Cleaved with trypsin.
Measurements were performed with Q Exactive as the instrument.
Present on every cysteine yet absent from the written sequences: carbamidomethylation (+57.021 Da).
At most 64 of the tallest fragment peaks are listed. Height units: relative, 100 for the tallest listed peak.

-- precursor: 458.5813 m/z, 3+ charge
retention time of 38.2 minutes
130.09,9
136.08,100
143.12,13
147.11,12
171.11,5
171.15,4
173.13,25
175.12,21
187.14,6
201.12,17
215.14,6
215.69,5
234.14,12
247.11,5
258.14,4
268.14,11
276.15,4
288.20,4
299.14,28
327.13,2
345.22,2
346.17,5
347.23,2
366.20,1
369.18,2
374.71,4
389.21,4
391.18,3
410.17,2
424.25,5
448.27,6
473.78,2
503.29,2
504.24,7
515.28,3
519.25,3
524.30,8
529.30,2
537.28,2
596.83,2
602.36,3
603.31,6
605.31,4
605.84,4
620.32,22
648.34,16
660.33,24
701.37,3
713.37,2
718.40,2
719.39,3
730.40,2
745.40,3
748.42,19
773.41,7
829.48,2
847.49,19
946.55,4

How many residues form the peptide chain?
Its length is 12 residues.

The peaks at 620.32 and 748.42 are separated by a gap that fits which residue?
For a gap of 128.10, the match is lysine (K), with residue mass 128.09.

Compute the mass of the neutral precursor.
Evaluating 3 × (m/z − 1.00728) gives 1372.722 Da.

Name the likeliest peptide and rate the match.
#1 YYTVVKGDTLSK | near certain

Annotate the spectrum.
136.08 (imm. Y), 299.14 (a2), 173.13 (int. TV-CO), 620.32 (y6), 847.49 (y8), 748.42 (y7), 201.12 (int. TV), 234.14 (y2), 147.11 (y1), 130.09 (y1-NH3), 524.30 (y10 2+), 215.14 (int. TL), 448.27 (y4), 187.14 (int. TL-CO), 424.25 (y8 2+), 605.84 (y11 2+), 605.31 (b11-H2O 2+), 374.71 (y7 2+), 946.55 (y9), 327.13 (b2), 473.78 (y9 2+), 596.83 (y11-H2O 2+), 730.40 (y7-H2O), 829.48 (y8-H2O), 410.17 (b3-H2O), 347.23 (y3), 366.20 (y7-NH3 2+)